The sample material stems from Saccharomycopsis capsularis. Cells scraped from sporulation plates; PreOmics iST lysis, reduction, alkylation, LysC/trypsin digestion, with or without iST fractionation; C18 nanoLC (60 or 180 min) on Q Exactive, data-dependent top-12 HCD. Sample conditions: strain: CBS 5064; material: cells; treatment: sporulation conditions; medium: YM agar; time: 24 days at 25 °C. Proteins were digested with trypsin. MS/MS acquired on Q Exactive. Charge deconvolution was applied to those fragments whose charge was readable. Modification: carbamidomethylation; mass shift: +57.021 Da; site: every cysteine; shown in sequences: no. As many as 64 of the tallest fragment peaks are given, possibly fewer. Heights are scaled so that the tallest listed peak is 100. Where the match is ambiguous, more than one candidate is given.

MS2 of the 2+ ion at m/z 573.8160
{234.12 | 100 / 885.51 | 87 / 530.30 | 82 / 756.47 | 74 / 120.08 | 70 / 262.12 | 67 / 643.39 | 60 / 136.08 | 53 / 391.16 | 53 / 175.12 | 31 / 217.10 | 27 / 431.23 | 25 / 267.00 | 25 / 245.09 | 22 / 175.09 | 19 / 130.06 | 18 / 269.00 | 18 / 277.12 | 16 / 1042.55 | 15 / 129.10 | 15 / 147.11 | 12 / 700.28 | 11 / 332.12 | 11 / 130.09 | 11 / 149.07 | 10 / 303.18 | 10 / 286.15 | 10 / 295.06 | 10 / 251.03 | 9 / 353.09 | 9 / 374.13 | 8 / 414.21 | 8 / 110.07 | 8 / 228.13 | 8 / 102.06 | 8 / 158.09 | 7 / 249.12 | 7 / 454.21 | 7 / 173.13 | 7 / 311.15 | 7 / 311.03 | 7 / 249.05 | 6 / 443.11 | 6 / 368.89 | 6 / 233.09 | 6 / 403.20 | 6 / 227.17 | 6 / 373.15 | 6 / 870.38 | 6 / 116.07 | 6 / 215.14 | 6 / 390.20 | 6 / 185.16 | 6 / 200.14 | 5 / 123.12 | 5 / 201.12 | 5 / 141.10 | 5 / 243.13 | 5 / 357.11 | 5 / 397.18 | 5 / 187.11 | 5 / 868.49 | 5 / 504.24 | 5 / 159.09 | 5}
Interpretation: NFELIVQQR
Probability correct: 99%
Also possible: n/a
Elemental formula: C51H83N15O15; Error: -1.6 ppm; Explained intensity: 67%; Cleavages seen: 7 of 8; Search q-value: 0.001; Precursor neutral mass: 1145.617 Da; Residues whose order the peaks leave open: N1-F2
Peak identities: 234.12: a2; 885.51: y7; 530.30: y4; 756.47: y6; 120.08: F immonium; 262.12: b2; 643.39: y5; 391.16: b3; 175.12: y1; 431.23: y3; 245.09: b2-NH3; 277.12: internal FE; 303.18: y2; 286.15: y2-NH3; 374.13: b3-NH3; 414.21: y3-NH3; 228.13: internal VQ; 102.06: E immonium; 158.09: y1-NH3; 249.12: internal FE-CO; 227.17: internal LI; 373.15: b3-H2O; 215.14: internal EL-CO; 390.20: internal FEL; 200.14: internal VQ-CO; 243.13: internal EL; 868.49: y7-NH3; 504.24: b4